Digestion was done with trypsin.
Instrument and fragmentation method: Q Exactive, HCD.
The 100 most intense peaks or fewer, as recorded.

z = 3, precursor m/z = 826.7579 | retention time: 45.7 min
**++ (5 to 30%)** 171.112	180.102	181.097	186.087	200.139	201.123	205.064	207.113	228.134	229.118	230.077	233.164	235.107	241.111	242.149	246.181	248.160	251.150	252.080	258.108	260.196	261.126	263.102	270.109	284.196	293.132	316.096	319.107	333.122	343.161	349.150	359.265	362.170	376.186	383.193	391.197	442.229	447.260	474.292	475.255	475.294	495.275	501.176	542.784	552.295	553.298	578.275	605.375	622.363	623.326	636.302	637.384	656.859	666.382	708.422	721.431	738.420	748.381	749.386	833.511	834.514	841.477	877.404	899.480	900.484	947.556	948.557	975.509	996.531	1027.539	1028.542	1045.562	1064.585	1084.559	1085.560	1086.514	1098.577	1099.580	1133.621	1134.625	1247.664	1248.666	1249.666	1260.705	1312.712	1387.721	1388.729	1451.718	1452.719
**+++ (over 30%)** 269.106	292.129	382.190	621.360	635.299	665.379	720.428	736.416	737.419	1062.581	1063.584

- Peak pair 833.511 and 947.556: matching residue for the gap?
  They sit 114.045 apart, and that matches asparagine (N) (residue mass 114.043).

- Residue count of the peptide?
  Residue count: 22.

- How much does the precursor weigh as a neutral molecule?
  From (m/z − 1.00728) × 3 we get 2477.252 Da.

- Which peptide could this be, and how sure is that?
  MHLLGLAYQGM[Oxidation]NADNLVFDLVK
Est. probability: 99%
Next best: n/a

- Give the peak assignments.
  246.181 (y2) | 359.265 (y3) | 474.292 (y4) | 621.360 (y5) | 720.428 (y6) | 833.511 (y7) | 947.556 (y8) | 1062.581 (y9) | 1133.621 (y10) | 1247.664 (y11) | 1451.718 (y13) | 269.106 (b2) | 382.190 (b3) | 495.275 (b4) | 552.295 (b5) | 665.379 (b6) | 736.416 (b7) | 899.480 (b8) | 1027.539 (b9) | 1084.559 (b10) | 542.784 (b10^2) | 1045.562 (y9-17) | 1387.721 (y13-64) | 241.111 (a2) | 637.384 (a6) | 708.422 (a7) | 171.112 (internal-LG) | 186.087 (internal-QG) | 200.139 (internal-NL-28) | 201.123 (internal-DL-28) | 205.064 (internal-GM[Oxidation]) | 207.113 (internal-AY-28) | 228.134 (internal-NL) | 229.118 (internal-DL) | 230.077 (internal-DN) | 235.107 (internal-AY) | 242.149 (internal-GLA) | 251.150 (internal-HL) | 263.102 (internal-FD) | 284.196 (internal-LLG) | 292.129 (internal-YQ) | 319.107 (internal-GM[Oxidation]N) | 333.122 (internal-QGM[Oxidation]) | 343.161 (internal-DNL) | 349.150 (internal-YQG) | 362.170 (internal-VFD) | 376.186 (internal-FDL) | 442.229 (internal-DNLV) | 475.255 (internal-LVFD) | 270.109 (b2 iso1) | 293.132 (internal-YQ iso1) | 383.193 (b3 iso1) | 475.294 (y4 iso1) | 553.298 (b5 iso1) | 622.363 (y5 iso1) | 666.382 (b6 iso1) | 721.431 (y6 iso1) | 737.419 (b7 iso1) | 738.420 (b7 iso2) | 834.514 (y7 iso1) | 900.484 (b8 iso1) | 948.557 (y8 iso1) | 1028.542 (b9 iso1) | 1063.584 (y9 iso1) | 1064.585 (y9 iso2) | 1085.560 (b10 iso1) | 1134.625 (y10 iso1) | 1248.666 (y11 iso1) | 1249.666 (y11 iso2) | 1388.729 (y13-64 iso1) | 1452.719 (y13 iso1)